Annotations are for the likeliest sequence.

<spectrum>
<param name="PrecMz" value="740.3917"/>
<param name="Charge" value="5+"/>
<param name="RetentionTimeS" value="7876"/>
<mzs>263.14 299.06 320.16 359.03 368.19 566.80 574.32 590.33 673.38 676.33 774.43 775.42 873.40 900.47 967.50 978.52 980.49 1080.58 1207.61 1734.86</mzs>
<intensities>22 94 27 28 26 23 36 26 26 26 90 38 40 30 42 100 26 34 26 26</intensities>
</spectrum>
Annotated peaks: 574.32 = y5, 673.38 = y6, 774.43 = y7, 978.52 = y9, 263.14 = b2, 320.16 = b3, 676.33 = b7, 368.19 = int. PAAQ
Peptide: YVGLDGAVIGIDKFGASAPAAQVIENYGFTVDNVVK 60%
Measured neutral mass: 3696.922 Da

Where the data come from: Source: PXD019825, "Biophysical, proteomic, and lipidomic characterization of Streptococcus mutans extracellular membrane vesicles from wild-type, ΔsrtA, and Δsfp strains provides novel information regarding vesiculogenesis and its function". The analysed material came from Streptococcus mutans serotype C. Sample details: material: cytoplasmic membrane; medium: Terleckyj defined medium; genotype: srtA deletion. The digesting enzyme was trypsin. Acquired on Q Exactive HF.